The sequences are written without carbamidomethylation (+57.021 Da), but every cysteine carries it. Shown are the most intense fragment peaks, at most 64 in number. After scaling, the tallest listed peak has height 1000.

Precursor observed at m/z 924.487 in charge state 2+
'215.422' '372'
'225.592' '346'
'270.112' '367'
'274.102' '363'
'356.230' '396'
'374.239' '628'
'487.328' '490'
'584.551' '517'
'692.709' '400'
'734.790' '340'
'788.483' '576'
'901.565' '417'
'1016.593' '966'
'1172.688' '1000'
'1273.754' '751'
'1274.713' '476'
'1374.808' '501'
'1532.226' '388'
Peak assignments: y3 at 374.24, y4 at 487.33, y6 at 788.48, y7 at 901.57, y8 at 1016.59, y10 at 1172.69, y11 at 1273.75, y12 at 1374.81, y3-H2O at 356.23, b3-H2O at 270.11, SGE internal at 274.10
First choice: EASGETTGVDITK(+72.02)IQVK
Assignment confidence: 0.75
Other contenders: none

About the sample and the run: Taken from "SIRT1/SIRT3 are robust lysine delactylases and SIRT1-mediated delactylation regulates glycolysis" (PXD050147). Sample source (organism): Homo sapiens. The study asks whether the sirtuins SIRT1 and SIRT3 remove lysine lactylation (Kla) and which proteins they target. Proteins from wild-type, SIRT1 knockout and SIRT3 knockout HepG2 cells were digested, and lactylated or acetylated peptides were enriched with pan-specific antibodies and quantified. Recorded for this sample: strain: HepG2; material: cells; health: hepatoblastoma; genotype: SIRT1 knockout; extract: lysine lactylation peptide enrichment (pan anti-Kla). Digest: trypsin. MS2 spectra: HCD, acquired on Q Exactive HF.